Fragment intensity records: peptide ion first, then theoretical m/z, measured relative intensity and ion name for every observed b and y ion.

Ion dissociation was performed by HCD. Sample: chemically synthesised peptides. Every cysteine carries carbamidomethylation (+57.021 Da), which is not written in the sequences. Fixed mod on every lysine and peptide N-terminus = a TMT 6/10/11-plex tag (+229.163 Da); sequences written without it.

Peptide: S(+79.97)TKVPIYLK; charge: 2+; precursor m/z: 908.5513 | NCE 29
376.28,46 y1
397.17,12 b1
489.36,17 y2
652.42,20 y3
659.95,6 y7++
664.38,5 b7++
710.47,53 y8++
720.92,4 b8++
855.47,6 b3
862.56,100 y5
954.54,21 b4
961.63,14 y6
1318.89,3 y7
1419.93,4 y8

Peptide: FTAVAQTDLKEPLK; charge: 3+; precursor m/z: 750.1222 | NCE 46
376.28,76 y1
377.24,60 b1
478.29,67 b2
489.36,17 y2
549.32,100 b3
586.41,84 y3
593.40,7 y6++
648.39,61 b4
715.46,15 y4
719.43,29 b5
847.49,15 b6
948.54,3 b7
1063.56,19 b8
1072.71,4 y5
1176.65,4 b9

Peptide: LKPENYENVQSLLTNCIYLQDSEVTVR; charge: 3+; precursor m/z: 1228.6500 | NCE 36
175.12,10 y1
274.19,2 y2
343.25,6 b1
350.76,3 b2++
375.24,8 y3
463.81,5 b4++
474.30,8 y4
520.83,7 b5++
602.36,8 b6++
603.35,3 y5
666.88,31 b7++
690.38,30 y6
700.51,20 b2
723.90,100 b8++
773.44,57 b9++
805.41,14 y7
837.47,60 b10++
880.98,41 b11++
926.61,5 b4
933.46,20 y8
937.52,15 b12++
994.07,12 b13++
1040.65,6 b5
1044.59,3 b14++
1046.55,27 y9
1101.61,4 b15++
1203.71,4 b6
1209.61,44 y10
1322.70,16 y11
1332.76,11 b7
1446.80,12 b8
1482.73,12 y12
1545.87,9 b9
1596.77,14 y13
1673.93,4 b10
1697.82,16 y14
1760.96,2 b11
1810.90,8 y15

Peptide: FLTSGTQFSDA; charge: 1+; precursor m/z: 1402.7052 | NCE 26
377.24,13 b1
490.32,21 b2
591.37,26 b3
678.40,24 b4
735.42,16 b5
812.34,2 y8
836.47,33 b6
913.39,5 y9
964.53,58 b7
1026.47,7 y10
1111.60,61 b8
1198.63,32 b9
1313.66,100 b10

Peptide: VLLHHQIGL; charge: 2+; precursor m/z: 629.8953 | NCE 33
189.12,3 y2
329.24,4 b1
346.74,2 b4++
415.27,33 b5++
430.27,3 y4
442.32,6 b2
479.30,100 b6++
535.84,30 b7++
555.41,16 b3
564.35,13 b8++
567.32,8 y5
692.47,31 b4
704.38,1 y6
829.52,8 b5

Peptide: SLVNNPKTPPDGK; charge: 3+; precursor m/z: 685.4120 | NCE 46
317.20,67 b1
323.19,7 y4++
371.72,5 y5++
376.28,12 y1
430.29,68 b2
433.30,100 y2
529.35,45 b3
548.32,20 y3
606.38,11 b7++
643.40,48 b4
645.38,46 y4
649.40,6 y8++
656.90,3 b8++
706.42,2 y9++
742.43,73 y5
757.44,37 b5
811.47,1 b11++
843.48,11 y6
854.49,7 b6

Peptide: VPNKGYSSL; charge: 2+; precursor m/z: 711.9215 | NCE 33
219.13,1 y2
329.24,100 b1
449.30,7 b4++
477.81,4 b5++
540.33,1 b3
547.81,16 y8++
559.34,12 b6++
602.86,13 b7++
646.37,9 b8++
883.51,2 y6
997.55,2 y7
1094.60,46 y8